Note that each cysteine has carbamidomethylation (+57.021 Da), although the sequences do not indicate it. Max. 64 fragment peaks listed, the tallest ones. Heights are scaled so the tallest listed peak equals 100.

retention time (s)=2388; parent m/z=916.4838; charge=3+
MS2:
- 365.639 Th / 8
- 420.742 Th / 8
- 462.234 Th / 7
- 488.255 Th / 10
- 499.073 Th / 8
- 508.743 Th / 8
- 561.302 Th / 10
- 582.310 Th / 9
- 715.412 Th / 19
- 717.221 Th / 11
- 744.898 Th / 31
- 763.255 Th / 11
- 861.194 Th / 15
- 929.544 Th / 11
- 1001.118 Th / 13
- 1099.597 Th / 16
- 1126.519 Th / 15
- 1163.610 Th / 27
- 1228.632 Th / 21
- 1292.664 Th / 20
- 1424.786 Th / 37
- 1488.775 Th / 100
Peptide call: GVSFAVADASILGAPVESM[+15.9949]TLNQQVVK 0.90
Modified residues: oxidation on M19 | Theoretical neutral mass: 2746.4211 Da | Mass error: +3.1 ppm | Intensity explained: 66% | Cleavages seen: 7 of 26 | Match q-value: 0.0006
Ions assigned: b(5) at 462.234, b(6) at 561.302, y(10)^2 at 582.310, y(6) at 715.412, y(13)^2 at 744.898, y(8) at 929.544, y(10) at 1163.610, y(11) at 1292.664, y(13)-CH4SO at 1424.786, y(13) at 1488.775

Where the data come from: Sample: Arabidopsis thaliana. Enzyme used for proteolysis: trypsin. Spectrometer: Q Exactive.